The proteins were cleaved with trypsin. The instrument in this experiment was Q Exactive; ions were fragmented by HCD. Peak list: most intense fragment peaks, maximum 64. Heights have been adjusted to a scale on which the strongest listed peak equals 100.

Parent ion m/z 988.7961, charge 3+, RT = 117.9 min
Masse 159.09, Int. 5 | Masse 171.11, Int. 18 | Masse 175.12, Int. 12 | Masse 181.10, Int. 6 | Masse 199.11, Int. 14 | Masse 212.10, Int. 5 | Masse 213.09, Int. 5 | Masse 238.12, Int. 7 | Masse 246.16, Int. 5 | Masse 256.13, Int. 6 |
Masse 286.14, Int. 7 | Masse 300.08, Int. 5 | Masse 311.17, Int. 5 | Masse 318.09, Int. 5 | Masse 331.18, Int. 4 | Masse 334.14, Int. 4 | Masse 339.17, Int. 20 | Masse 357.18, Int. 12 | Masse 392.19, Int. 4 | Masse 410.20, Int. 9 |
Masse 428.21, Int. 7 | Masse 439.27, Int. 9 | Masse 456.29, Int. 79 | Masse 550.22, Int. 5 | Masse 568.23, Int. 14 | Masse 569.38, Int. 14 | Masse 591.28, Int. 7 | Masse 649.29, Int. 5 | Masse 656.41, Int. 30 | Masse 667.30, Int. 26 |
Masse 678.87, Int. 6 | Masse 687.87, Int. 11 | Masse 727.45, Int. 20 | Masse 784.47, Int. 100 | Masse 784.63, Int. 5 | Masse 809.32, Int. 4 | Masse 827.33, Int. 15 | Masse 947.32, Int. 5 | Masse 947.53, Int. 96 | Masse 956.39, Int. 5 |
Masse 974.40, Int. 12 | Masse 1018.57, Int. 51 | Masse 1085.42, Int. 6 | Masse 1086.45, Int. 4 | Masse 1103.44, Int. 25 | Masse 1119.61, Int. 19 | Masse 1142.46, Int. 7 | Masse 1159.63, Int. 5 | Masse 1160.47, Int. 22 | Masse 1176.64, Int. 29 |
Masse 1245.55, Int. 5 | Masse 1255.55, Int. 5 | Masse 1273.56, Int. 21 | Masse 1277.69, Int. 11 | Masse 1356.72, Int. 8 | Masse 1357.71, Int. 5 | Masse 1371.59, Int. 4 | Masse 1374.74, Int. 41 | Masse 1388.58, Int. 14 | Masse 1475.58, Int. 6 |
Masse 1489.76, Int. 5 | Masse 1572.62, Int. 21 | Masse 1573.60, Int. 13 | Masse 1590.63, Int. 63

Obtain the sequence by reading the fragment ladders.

Precursor record: m/z 988.7961 | charge 3+ | neutral mass 2963.366 Da.

y series read C-terminus first; origin at water plus a proton (19.018):
y1 175.12: +156.10 = R
y2 246.16: +71.04 = A
y4 456.29: +210.13 = maybe L/I + P; order not shown
y5 569.38: +113.09 = L/I
y6 656.41: +87.03 = S
y7 727.45: +71.04 = A
y8 784.47: +57.02 = G
y9 947.53: +163.06 = Y
y10 1018.57: +71.04 = A
y11 1119.61: +101.04 = T
y12 1176.64: +57.03 = G
y13 1277.69: +101.05 = T
y14 1374.74: +97.05 = P
y15 1489.76: +115.02 = D
From the last y ion up to MH+: 1474.61 = an unread stretch

Here is the b series, read from the N-terminus and starting from a proton (1.007):
b(n) 568.23: +567.22 = an unread stretch
b(n) 667.30: +99.07 = V
b(n) 827.33: +160.03 = C(+57.02)
b(n) 974.40: +147.07 = F
b(n) 1103.44: +129.04 = E
b(n) 1160.47: +57.03 = G
b(n) 1273.56: +113.09 = L/I
b(n) 1388.58: +115.02 = D
b(n) 1590.63: +202.05 = maybe D + S; order not shown

Between the cleavages of b 1388.58 and y 1489.76, by the precursor mass: 87.04 = S

Partial sequence: [567.22]VC(cam)FEGLDSDPTGTAYGASL[210.13]AR. L is written for L/I.

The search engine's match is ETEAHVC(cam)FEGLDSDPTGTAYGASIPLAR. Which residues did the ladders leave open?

567.22: ETEAH, 567.229 by calculation
210.13: PL, 210.137 by calculation
The peptide's calculated mass is 2963.361 Da.

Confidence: 0.99
Peak labels:
171.11	internal-GL
175.12	y1
181.10	internal-PT-H2O
199.11	internal-PT
213.09	b2-H2O
238.12	internal-PTG-H2O
246.16	y2
256.13	internal-PTG
286.14	internal-GLD
300.08	internal-DSD-H2O
318.09	internal-DSD
334.14	internal-FEG
357.18	internal-PTGT
428.21	internal-PTGTA
439.27	y4-NH3
456.29	y4
550.22	b5-H2O
568.23	b5
569.38	y5
591.28	internal-PTGTAY
649.29	b6-H2O
656.41	y6
667.30	b6
678.87	y14-H2O^2
687.87	y14^2
727.45	y7
784.47	y8
809.32	b7-H2O
827.33	b7
947.53	y9
956.39	b8-H2O
974.40	b8
1018.57	y10
1085.42	b9-H2O
1103.44	b9
1119.61	y11
1142.46	b10-H2O
1159.63	y12-NH3
1160.47	b10
1176.64	y12
1245.55	a11
1255.55	b11-H2O
1273.56	b11
1277.69	y13
1356.72	y14-H2O
1357.71	y14-NH3
1374.74	y14
1388.58	b12
1489.76	y15
1572.62	b14-H2O
1590.63	b14